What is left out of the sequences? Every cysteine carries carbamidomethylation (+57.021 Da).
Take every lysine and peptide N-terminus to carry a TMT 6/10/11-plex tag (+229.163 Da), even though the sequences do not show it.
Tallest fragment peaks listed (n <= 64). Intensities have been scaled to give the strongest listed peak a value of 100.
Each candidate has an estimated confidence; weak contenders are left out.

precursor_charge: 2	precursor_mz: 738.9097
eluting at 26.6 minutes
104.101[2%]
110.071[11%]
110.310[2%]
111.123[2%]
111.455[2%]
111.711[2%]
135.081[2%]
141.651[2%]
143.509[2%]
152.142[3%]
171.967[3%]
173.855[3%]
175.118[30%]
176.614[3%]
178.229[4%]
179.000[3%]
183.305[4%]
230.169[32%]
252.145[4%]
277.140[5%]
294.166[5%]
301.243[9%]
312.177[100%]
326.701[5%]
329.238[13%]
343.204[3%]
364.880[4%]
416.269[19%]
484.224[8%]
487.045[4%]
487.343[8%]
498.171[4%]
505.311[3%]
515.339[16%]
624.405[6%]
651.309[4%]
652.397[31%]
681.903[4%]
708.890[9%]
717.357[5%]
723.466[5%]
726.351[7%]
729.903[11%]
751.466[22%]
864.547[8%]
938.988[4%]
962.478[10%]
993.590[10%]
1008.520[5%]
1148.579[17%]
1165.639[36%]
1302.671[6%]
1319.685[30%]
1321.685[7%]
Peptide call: VSVHVIEGDHR [confident]
Elemental formula: C61[13C]4H106N19[15N]O19
Calculated monoisotopic mass: 1475.8048 Da
Matched intensity: 74%
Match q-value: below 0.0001
Organism: Felis catus
Measured neutral mass: 1475.805 Da
Order not shown by the fragments: G8-D9
Annotated peaks:
y1 175.118
y2 312.177
y4 484.224
y6 726.351
y8 962.478
y10 1148.579
b1 329.238
b2 416.269
b3 515.339
b4 652.397
b5 751.466
b6 864.547
b7 993.590
b9 1165.639
y2-H2O 294.166
a1 301.243
a3 487.343
a4 624.405
a5 723.466
prec-H2O++ 729.903
imm(H) 110.071
cleaved tag 230.169

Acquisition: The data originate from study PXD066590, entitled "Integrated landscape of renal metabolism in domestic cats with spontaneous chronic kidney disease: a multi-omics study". The analysed material came from Felis catus. Digestion was done with trypsin. Tandem mass spectra were obtained on Orbitrap Fusion Lumos.